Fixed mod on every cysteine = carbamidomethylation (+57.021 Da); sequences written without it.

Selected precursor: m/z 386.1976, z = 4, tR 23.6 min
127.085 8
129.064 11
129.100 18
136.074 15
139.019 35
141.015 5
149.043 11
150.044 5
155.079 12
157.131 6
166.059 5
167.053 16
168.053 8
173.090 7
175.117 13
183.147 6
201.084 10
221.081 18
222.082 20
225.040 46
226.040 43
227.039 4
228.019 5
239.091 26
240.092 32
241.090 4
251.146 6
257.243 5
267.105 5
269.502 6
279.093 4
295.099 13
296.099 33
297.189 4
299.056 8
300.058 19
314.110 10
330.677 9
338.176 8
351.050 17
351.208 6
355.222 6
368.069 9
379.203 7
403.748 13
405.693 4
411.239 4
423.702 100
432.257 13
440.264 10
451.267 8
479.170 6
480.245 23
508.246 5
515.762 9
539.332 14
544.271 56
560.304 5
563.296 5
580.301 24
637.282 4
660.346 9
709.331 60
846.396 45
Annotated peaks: y1-H2O (129.100); imm(Y) (136.074); a2 (173.090); b2 (201.084); y7+++ (269.502); y6++ (355.222); y7++ (403.748); y8++ (432.257); y3 (440.264); b4 (479.170); y4 (539.332)
Likeliest peptide: AEYDEAGPGIVHRK
Confidence in the match: probable
Modifications: none | Elemental formula: C67H104N20O22 | Precursor mass error: -1.4 ppm | Backbone bonds with an ion: 7 of 13 | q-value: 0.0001 | Neutral mass: 1540.761 Da

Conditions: Sampled organism(s): Arabidopsis thaliana. The protease used was trypsin. Spectra were acquired by HCD fragmentation; the instrument was Orbitrap Exploris 480.